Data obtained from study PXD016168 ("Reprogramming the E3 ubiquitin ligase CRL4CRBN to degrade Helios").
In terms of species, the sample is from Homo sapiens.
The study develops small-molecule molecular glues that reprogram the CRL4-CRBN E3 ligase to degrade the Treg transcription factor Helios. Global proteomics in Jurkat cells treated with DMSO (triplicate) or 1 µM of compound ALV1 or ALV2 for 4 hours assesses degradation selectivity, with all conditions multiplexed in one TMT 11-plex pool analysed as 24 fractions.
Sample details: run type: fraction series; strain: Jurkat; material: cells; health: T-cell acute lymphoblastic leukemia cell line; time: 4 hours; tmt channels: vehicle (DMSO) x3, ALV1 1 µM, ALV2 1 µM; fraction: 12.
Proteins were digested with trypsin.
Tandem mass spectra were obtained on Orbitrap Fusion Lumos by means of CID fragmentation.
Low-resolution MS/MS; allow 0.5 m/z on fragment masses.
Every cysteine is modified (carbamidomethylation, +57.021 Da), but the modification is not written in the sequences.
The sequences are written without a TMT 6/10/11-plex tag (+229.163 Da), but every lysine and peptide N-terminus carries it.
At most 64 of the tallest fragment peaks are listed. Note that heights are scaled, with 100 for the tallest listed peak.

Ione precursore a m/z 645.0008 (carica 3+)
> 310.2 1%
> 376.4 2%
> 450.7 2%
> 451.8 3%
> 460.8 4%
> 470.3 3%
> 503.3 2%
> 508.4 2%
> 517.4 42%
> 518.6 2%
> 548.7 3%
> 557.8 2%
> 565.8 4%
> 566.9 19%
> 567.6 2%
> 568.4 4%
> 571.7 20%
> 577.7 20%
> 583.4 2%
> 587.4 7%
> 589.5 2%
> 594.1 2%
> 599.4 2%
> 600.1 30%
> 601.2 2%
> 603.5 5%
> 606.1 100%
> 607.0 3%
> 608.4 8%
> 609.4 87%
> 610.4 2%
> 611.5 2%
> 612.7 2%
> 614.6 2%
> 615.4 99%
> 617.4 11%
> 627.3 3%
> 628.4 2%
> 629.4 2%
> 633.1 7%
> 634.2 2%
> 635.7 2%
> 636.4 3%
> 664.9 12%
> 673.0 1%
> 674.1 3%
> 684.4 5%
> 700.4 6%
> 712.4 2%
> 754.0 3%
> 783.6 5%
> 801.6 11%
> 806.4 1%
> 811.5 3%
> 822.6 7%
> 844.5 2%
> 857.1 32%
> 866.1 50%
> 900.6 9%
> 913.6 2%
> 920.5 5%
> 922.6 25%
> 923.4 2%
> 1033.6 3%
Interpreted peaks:
- 587.4: y5
- 700.4: y6
- 801.6: y7
- 900.6: y8
- 450.7: y8^2+
- 608.4: b3
- 920.5: b6
- 1033.6: b7
- 517.4: b7^2+
- 566.9: b8^2+
- 617.4: b9^2+
- 674.1: b10^2+
- 754.0: b11^2+
- 822.6: b12^2+
- 866.1: b13^2+
- 922.6: b14^2+
- 606.1: y11-H2O^2+
- 664.9: b10-H2O^2+
- 857.1: b13-H2O^2+
Call: ACFPTNIVTLCHSIA
Match confidence: secure
Chemical formula: C82[13C]4H138N21[15N]O24S2 | Calculated monoisotopic mass: 1931.9800 Da | Observed mass: 1931.981 Da | Residues whose order the peaks leave open: A1-F3, P4-N6